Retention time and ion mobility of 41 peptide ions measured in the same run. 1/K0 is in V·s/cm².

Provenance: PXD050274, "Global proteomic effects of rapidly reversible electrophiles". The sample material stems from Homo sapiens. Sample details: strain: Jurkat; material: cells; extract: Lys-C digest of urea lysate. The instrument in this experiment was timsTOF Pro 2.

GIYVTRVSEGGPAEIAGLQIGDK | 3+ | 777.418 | 36.4 min | 1.022
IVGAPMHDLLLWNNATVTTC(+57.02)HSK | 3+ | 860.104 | 37.8 min | 1.056
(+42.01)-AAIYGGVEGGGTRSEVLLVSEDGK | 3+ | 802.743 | 38.7 min | 1.038
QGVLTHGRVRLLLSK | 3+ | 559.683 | 25.6 min | 0.811
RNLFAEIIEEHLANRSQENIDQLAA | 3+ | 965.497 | 43.9 min | 1.020
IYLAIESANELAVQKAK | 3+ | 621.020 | 34.6 min | 0.877
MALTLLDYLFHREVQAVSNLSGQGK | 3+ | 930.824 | 51.8 min | 1.052
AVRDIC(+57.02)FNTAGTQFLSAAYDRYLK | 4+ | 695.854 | 41.9 min | 0.934
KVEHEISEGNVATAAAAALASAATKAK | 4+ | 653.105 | 36.0 min | 0.959
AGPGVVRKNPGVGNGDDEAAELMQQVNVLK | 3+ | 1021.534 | 36.6 min | 1.045
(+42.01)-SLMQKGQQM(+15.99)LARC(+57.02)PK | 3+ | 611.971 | 31.8 min | 0.871
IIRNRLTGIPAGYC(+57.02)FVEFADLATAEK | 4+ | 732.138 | 43.0 min | 0.969
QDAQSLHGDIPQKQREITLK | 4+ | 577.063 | 22.8 min | 0.808
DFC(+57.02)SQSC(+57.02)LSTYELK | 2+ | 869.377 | 33.6 min | 1.027
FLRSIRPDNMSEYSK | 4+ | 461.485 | 25.4 min | 0.792
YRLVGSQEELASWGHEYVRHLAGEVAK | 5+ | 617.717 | 37.6 min | 0.884
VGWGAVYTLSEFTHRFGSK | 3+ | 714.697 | 42.1 min | 0.908
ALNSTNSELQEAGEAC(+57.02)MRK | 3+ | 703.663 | 25.3 min | 0.934
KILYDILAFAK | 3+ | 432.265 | 41.0 min | 0.721
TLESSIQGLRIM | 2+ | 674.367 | 40.3 min | 0.943
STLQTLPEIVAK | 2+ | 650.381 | 34.8 min | 0.939
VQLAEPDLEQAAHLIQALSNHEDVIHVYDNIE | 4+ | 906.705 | 51.0 min | 1.043
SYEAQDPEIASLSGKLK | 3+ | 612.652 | 31.0 min | 0.884
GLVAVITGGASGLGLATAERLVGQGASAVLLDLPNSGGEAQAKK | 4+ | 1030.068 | 54.4 min | 1.185
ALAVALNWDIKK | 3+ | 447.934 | 35.5 min | 0.747
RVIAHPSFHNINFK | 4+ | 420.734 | 24.7 min | 0.770
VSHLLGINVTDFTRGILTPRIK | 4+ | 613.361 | 42.0 min | 0.875
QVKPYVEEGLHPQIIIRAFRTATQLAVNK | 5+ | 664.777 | 41.5 min | 0.887
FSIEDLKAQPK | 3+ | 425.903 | 29.9 min | 0.770
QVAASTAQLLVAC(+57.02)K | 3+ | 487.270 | 31.1 min | 0.785
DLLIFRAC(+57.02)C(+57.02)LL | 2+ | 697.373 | 50.2 min | 0.948
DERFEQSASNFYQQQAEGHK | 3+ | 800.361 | 27.2 min | 0.957
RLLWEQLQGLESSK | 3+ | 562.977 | 37.5 min | 0.842
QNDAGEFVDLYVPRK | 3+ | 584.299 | 34.1 min | 0.853
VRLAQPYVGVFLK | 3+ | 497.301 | 36.7 min | 0.810
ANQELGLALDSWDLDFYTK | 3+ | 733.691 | 48.9 min | 0.961
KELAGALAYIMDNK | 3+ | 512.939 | 37.4 min | 0.805
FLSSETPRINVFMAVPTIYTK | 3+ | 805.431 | 44.4 min | 0.916
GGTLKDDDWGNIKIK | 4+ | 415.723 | 28.3 min | 0.725
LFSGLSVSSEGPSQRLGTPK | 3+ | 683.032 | 31.5 min | 0.897
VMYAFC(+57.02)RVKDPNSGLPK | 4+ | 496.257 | 27.8 min | 0.829